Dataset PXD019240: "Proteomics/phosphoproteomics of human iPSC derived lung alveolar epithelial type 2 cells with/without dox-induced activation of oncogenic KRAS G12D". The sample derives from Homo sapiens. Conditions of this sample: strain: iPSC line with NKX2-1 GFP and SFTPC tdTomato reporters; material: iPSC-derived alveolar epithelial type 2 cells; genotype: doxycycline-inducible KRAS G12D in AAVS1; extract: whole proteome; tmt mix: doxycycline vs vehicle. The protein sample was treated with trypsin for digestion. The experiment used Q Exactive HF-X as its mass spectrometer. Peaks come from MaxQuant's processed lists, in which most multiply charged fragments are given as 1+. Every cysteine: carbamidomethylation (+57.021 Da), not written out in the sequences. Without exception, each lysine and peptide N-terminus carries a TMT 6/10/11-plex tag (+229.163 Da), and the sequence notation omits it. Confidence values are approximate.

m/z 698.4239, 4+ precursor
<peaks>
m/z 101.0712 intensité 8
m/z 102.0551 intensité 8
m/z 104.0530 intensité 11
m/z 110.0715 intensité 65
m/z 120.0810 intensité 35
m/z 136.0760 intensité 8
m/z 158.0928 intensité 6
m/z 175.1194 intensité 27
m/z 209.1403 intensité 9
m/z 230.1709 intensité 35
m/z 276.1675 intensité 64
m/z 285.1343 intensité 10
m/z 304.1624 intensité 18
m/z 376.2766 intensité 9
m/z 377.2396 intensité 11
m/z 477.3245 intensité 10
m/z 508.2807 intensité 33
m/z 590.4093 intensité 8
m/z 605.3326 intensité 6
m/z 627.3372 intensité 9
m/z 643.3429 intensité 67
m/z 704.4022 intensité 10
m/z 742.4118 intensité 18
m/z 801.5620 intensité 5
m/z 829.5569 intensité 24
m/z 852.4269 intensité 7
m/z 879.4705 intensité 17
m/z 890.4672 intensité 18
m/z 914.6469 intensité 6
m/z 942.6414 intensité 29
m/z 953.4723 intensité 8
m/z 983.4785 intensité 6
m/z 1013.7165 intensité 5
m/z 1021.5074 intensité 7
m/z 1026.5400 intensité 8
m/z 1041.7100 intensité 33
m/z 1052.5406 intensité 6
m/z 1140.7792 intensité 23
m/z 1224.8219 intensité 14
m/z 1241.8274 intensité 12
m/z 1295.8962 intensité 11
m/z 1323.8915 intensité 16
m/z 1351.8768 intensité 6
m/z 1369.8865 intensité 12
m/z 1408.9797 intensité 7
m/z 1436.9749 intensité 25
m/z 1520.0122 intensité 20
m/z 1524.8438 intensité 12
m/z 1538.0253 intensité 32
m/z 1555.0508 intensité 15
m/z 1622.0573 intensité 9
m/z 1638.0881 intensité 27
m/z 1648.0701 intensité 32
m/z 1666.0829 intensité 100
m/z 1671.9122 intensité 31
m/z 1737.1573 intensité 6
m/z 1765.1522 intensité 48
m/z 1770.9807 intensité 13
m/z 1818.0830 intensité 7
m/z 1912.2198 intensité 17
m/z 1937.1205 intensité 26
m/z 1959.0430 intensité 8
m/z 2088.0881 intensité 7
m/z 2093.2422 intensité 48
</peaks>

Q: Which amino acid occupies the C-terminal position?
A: Arginine, symbol R.

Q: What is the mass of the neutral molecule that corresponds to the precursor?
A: Taking the proton mass 1.00728 off the m/z and then multiplying by 4 gives 2789.666 Da.

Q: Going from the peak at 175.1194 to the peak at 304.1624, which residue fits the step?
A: The residue matching the gap of 129.0430 is glutamate (E), residue mass 129.0426.

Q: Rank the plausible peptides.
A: IRPIKASVITQVFHVPLEER
Probability correct: 0.99

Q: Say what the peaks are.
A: 101.0712 = imm. Q; 102.0551 = imm. E; 110.0715 = imm. H; 120.0810 = imm. F; 158.0928 = y1-NH3; 175.1194 = y1; 230.1709 = cleaved tag; 285.1343 = internal FH; 304.1624 = y2; 627.3372 = y10^2; 643.3429 = y5; 742.4118 = y6; 879.4705 = y7; 1026.5400 = y8; 1224.8219 = b7; 1295.8962 = a8; 1323.8915 = b8; 1408.9797 = a9; 1436.9749 = b9; 1520.0122 = b10-H2O; 1538.0253 = b10; 1638.0881 = a11; 1648.0701 = b11-H2O; 1666.0829 = b11; 1737.1573 = a12; 1765.1522 = b12; 1912.2198 = b13

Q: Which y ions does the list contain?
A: y1, y2, y5, y6, y7, y8 and y10.

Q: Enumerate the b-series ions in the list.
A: b7, b8, b9, b10, b11, b12 and b13.

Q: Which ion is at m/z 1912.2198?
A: m/z 1912.2198 is identified as b13, representing the first 13 residues (IRPIKASVITQVF), charge 1+.

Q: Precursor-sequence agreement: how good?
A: The theoretical value, m/z 698.4244, yields a relative error of -0.7 ppm.